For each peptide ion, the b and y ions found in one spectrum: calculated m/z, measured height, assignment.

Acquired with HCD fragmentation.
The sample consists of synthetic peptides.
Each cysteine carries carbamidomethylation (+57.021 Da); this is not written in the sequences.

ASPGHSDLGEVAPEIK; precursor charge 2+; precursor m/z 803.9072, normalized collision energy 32
147.113:181 <y1>
159.076:31 <b2>
260.197:447 <y2>
313.151:11 <b4>
383.180:6 <b8^2+>
389.239:40 <y3>
450.210:107 <b5>
486.292:883 <y4>
525.746:28 <b11^2+>
537.242:43 <b6>
557.329:248 <y5>
561.265:31 <b12^2+>
647.836:316 <y12^2+>
652.269:42 <b7>
656.398:93 <y6>
674.312:8 <b14^2+>
676.346:68 <y13^2+>
724.873:999 <y14^2+>
765.353:78 <b8>
768.389:105 <y15^2+>
785.440:39 <y7>
822.374:22 <b9>
842.462:205 <y8>
951.417:122 <b10>
955.546:142 <y9>
1050.485:128 <b11>
1070.573:138 <y10>
1121.522:191 <b12>
1157.605:308 <y11>
1294.664:45 <y12>
1347.618:52 <b14>
1351.685:72 <y13>
1448.738:23 <y14>
1460.702:13 <b15>

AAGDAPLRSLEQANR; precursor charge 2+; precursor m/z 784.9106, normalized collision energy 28
143.081:9 <b2>
175.119:66 <y1>
200.103:3 <b3>
289.162:11 <y2>
315.130:26 <b4>
360.199:9 <y3>
386.167:19 <b5>
487.262:6 <y8^2+>
488.258:71 <y4>
541.285:4 <b11^2+>
592.331:40 <y10^2+>
596.304:6 <b7>
605.315:8 <b12^2+>
617.300:10 <y5>
627.849:999 <y11^2+>
640.833:4 <b13^2+>
685.363:14 <y12^2+>
713.873:10 <y13^2+>
730.384:14 <y6>
749.392:7 <y14^2+>
752.405:14 <b8>
817.416:37 <y7>
839.437:4 <b9>
952.521:7 <b10>
1081.564:60 <b11>
1209.622:12 <b12>
1280.659:21 <b13>
1394.702:33 <b14>

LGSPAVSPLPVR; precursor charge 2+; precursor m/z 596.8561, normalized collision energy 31
171.113:121 <b2>
175.119:41 <y1>
258.145:86 <b3>
274.187:3 <y2>
334.708:15 <y6^2+>
355.198:145 <b4>
371.240:115 <y3>
419.761:3 <y8^2+>
426.235:68 <b5>
468.287:641 <y9^2+>
484.324:18 <y4>
511.803:59 <y10^2+>
525.303:44 <b6>
581.377:615 <y5>
612.335:16 <b7>
668.409:999 <y6>
709.388:4 <b8>
767.477:614 <y7>
822.472:7 <b9>
838.515:279 <y8>
935.567:312 <y9>
1022.599:32 <y10>
1079.621:105 <y11>

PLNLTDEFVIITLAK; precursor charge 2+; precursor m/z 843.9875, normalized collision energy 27
147.113:71 <y1>
211.144:450 <b2>
218.150:139 <y2>
325.187:858 <b3>
331.234:95 <y3>
432.282:327 <y4>
438.271:389 <b4>
539.319:159 <b5>
545.366:200 <y5>
654.346:143 <b6>
658.450:215 <y6>
681.898:6 <y12^2+>
738.919:45 <y13^2+>
757.518:154 <y7>
783.388:71 <b7>
795.461:41 <y14^2+>
904.587:236 <y8>
930.457:74 <b8>
1029.525:168 <b9>
1033.629:226 <y9>
1142.609:136 <b10>
1148.656:532 <y10>
1249.704:999 <y11>
1255.693:59 <b11>
1356.741:28 <b12>
1362.788:285 <y12>
1476.831:562 <y13>
1540.862:6 <b14>
1589.915:53 <y14>

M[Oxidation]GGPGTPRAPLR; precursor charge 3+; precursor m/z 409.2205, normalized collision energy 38
175.119:999 <y1>
193.132:34 <y3^2+>
205.064:197 <b2>
262.086:45 <b3>
288.203:37 <y2>
355.227:431 <y6^2+>
385.256:267 <y3>
405.751:129 <y7^2+>
434.262:533 <y8^2+>
456.293:280 <y4>
482.788:706 <y9^2+>
511.299:299 <y10^2+>
539.809:374 <y11^2+>
709.447:29 <y6>

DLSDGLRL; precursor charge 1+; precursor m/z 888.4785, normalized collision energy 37
229.118:354 <b2>
458.309:999 <y4>
488.199:100 <b5>
660.367:227 <y6>
757.384:81 <b7>
773.452:282 <y7>

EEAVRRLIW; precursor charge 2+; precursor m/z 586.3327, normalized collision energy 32
205.097:999 <y1>
259.092:167 <b2>
318.181:122 <y2>
330.130:54 <b3>
371.204:229 <b6^2+>
372.237:40 <y5^2+>
421.772:39 <y6^2+>
427.746:240 <b7^2+>
457.290:815 <y7^2+>
484.288:489 <b8^2+>
521.811:651 <y8^2+>
585.299:46 <b5>
587.366:130 <y4>
741.400:24 <b6>

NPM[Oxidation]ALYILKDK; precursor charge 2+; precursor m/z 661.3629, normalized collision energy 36
147.113:604 <y1>
212.103:287 <b2>
262.140:902 <y2>
359.138:208 <b3>
390.235:999 <y3>
390.237:999 <y6^2+>
430.175:200 <b4>
503.319:600 <y4>
543.260:125 <b5>
604.341:517 <y10^2+>
616.403:331 <y5>
779.466:649 <y6>
892.550:312 <y7>
963.587:748 <y8>
1110.623:113 <y9>

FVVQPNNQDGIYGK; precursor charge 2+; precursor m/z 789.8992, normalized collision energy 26
147.113:18 <y1>
204.134:78 <y2>
247.144:370 <b2>
346.213:138 <b3>
367.198:84 <y3>
474.271:116 <b4>
537.303:44 <y5>
553.267:211 <y10^2+>
617.297:92 <y11^2+>
652.330:30 <y6>
666.831:58 <y12^2+>
780.389:22 <y7>
894.432:23 <y8>
1008.474:23 <y9>
1105.527:999 <y10>
1212.601:16 <b11>
1233.586:74 <y11>
1332.654:91 <y12>
1375.664:22 <b12>

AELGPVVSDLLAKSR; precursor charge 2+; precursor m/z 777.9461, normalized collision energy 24
175.119:34 <y1>
201.087:156 <b2>
262.151:90 <y2>
314.171:37 <b3>
371.193:116 <b4>
390.246:58 <y3>
461.283:78 <y4>
494.793:17 <y9^2+>
567.314:86 <b6>
574.367:38 <y5>
592.854:538 <y11^2+>
621.364:853 <y12^2+>
666.382:134 <b7>
677.906:999 <y13^2+>
687.451:110 <y6>
742.428:73 <y14^2+>
753.414:17 <b8>
802.478:56 <y7>
868.441:47 <b9>
889.510:328 <y8>
981.525:18 <b10>
988.579:195 <y9>
1087.647:27 <y10>
1094.609:26 <b11>
1165.646:26 <b12>
1184.700:190 <y11>
1241.721:125 <y12>
1354.805:36 <y13>

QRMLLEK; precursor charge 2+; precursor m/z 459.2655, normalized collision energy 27
147.113:633 <y1>
265.149:36 <b4^2+>
276.155:232 <y2>
285.167:45 <b2>
321.691:33 <b5^2+>
386.213:36 <b6^2+>
389.239:88 <y3>
395.236:11 <y6^2+>
416.207:52 <b3>
502.324:29 <y4>
529.292:356 <b4>
633.364:58 <y5>
642.376:747 <b5>
771.418:999 <b6>